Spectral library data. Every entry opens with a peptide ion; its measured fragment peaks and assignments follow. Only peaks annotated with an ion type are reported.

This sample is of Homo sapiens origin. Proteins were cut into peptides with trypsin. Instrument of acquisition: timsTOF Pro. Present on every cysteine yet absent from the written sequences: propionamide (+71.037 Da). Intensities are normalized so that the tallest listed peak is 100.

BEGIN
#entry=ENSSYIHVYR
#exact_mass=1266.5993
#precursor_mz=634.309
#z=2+
     mass Intensity annotation
  338.180        12        y2
  400.145        12    b4-H2O
  420.229        11    y3-NH3
  503.760        13  y8-H2O²⁺
  563.221        11    b5-H2O
  569.787        16      y9²⁺
  574.309       100        y4
  581.224        12        b5
  625.305        41   p-H2O²⁺
  687.394        75        y5
  850.463        24        y6
  937.484        36        y7
 1024.516        32        y8
END
ID confidence: very high, 99%

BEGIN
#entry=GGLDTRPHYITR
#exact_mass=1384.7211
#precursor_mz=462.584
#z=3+
     mass Intensity annotation
  235.120         6 PH internal
  258.161         4    y2-H2O
  259.142         3    y2-NH3
  276.167         5        y2
  345.194         3      y5²⁺
  373.183        18 DTR internal
  384.716        11  y6-H2O²⁺
  389.254        14        y3
  393.720        13      y6²⁺
  443.576         6     y11³⁺
  492.270        11 TRPH internal
  513.779        10  y8-NH3²⁺
  522.292       100      y8²⁺
  552.314        32        y4
  570.801        20  y9-H2O²⁺
  579.806        88      y9²⁺
  600.312         3        b6
  636.353         7     y10²⁺
  672.343         5    y5-NH3
  689.371        12        y5
  768.410         8    y6-H2O
  769.390         3    y6-NH3
  786.429        41        y6
  925.506         5    y7-NH3
END
ID confidence: very high, 99%